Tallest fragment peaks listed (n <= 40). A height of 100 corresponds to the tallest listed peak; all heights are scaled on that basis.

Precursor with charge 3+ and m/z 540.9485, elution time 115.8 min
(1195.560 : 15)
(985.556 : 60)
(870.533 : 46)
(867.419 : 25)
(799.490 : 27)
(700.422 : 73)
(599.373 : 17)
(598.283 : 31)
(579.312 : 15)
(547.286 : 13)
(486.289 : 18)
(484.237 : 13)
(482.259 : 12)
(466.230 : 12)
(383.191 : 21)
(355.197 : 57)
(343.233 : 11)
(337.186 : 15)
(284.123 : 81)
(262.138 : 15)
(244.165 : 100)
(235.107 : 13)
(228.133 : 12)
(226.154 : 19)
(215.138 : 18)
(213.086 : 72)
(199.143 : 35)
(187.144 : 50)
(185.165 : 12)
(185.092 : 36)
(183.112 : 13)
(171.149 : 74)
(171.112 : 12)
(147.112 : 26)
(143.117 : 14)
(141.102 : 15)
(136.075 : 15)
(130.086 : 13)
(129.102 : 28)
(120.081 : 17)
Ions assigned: 147.112 y1, 262.138 y2, 547.286 y4, 1195.560 y9, 598.283 y9^2, 199.143 b2, 129.102 y1-H2O, 130.086 y1-NH3, 171.149 a2
Call: VVLNPNNWHWVDK [0.90]
Modifications: none; Chemical formula: C76H109N21O19; Theoretical neutral mass: 1619.8209 Da; Bond coverage: 5 of 12; Species: Saccharomyces cerevisiae; Observed mass: 1619.824 Da

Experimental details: Material from Saccharomyces cerevisiae was analysed. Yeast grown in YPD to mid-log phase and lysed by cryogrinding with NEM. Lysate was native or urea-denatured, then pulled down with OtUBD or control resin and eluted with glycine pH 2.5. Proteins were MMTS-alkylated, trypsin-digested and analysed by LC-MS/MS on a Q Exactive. Proteins were digested with trypsin. Mass spectrometer used: Q Exactive.